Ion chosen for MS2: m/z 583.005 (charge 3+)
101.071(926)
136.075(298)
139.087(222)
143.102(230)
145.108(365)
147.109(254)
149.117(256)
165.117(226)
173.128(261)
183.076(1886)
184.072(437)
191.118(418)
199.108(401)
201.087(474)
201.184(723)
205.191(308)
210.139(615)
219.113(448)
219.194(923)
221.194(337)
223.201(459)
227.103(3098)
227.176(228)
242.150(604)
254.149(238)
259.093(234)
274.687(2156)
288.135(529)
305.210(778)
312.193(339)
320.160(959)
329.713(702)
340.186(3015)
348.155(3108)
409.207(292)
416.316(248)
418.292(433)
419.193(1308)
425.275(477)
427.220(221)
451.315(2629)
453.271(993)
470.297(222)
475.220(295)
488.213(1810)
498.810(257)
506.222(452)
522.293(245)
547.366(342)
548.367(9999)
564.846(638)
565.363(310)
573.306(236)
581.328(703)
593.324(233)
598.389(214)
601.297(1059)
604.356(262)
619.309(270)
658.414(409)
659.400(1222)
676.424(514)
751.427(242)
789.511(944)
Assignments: y1 +K[iTRAQ8plex] at 451.315, y2 +P at 548.367, y2(2+) at 274.687, y3 +Q at 676.424, y4 +L at 789.511, y7(2+) +PEI at 564.846, b2 +[Acetyl]-SA at 201.087, b3 +F at 348.155, b4 +A at 419.193, b5 +S at 506.222, b6 +L at 619.309, y3-18 at 658.414, y3-17 at 659.400, b2-18 at 183.076, b5-18 at 488.213, b6-18 at 601.297, a3 at 320.160, int(AF-28) at 191.118, int(PE-28) at 199.108, int(AF) at 219.113, int(PE) at 227.103, int(IL) at 227.176, int(LQ) at 242.150, int(LPE) at 340.186, int(SLPE) at 427.220, int(LPEI) at 453.271, int(PEILQ) at 581.328, imm. Q at 101.071, whole tag at 305.210
Candidate: [Acetyl]-SAFASLPEILQPK[iTRAQ8plex] 0.99
Formula: C74[13C]7H131N18[15N]O23
Monoisotopic mass: 1745.9870 Da
Share of listed intensity explained: 77%
Cleavages seen: 9 of 12
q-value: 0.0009
Species: Phaeodactylum tricornutum
Precursor neutral mass: 1745.993 Da
Residues the ladder does not order: S1-A2, P7-I9

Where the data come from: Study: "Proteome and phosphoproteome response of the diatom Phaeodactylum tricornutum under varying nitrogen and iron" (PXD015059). The material is from Phaeodactylum tricornutum. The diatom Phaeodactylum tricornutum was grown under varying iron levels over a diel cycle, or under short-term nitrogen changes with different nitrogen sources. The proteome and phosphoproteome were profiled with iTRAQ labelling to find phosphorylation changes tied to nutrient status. Recorded for this sample: material: cells. Enzymatic digestion was performed using trypsin. Measurements were performed with LTQ Orbitrap Velos as the instrument.